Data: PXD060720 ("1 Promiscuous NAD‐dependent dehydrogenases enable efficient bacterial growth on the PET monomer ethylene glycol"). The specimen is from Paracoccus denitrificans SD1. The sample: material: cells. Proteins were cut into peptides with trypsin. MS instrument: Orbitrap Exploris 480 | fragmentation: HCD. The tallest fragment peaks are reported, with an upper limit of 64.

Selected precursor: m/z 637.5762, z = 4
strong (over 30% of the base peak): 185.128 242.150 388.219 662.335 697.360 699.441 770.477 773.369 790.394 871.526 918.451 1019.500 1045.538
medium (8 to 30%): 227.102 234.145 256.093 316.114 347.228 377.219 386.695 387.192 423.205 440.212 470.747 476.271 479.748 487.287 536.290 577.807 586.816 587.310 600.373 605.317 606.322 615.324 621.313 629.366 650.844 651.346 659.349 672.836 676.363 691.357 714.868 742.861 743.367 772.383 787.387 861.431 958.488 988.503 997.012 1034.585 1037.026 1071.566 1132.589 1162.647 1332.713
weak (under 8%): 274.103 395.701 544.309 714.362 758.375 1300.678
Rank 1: ALGSEPPAFAHHSLLTGAQGEELSK [almost certain]
Formula: C112H175N31O37 | Theoretical neutral mass: 2546.2765 Da | Mass error: -0.3 ppm | Matched intensity: 49% | Bond coverage: 14 of 24 | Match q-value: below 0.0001 | Organism: Paracoccus denitrificans | Observed mass: 2546.276 Da | Order not shown by the fragments: A1-L2, S4-E5, P7-L14, S24-K25
Fragment matches:
ion	m/z
b2	185.128
internal-EP	227.102
y2	234.145
b3	242.150
internal-GSE-H2O	256.093
internal-GSE	274.103
internal-GEE	316.114
y3	347.228
y7-H2O^2	386.695
y7-NH3^2	387.192
y7^2	395.701
b5-H2O	440.212
y4	476.271
y5	605.317
internal-PPAFAH	621.313
y6	662.335
y20^3	697.360
y7-H2O	772.383
y7-NH3	773.369
y7	790.394
y8	861.431
y9	918.451
y19-NH3^2	988.503
y19^2	997.012
y10	1019.500
y20-NH3^2	1037.026
y20^2	1045.538
y11	1132.589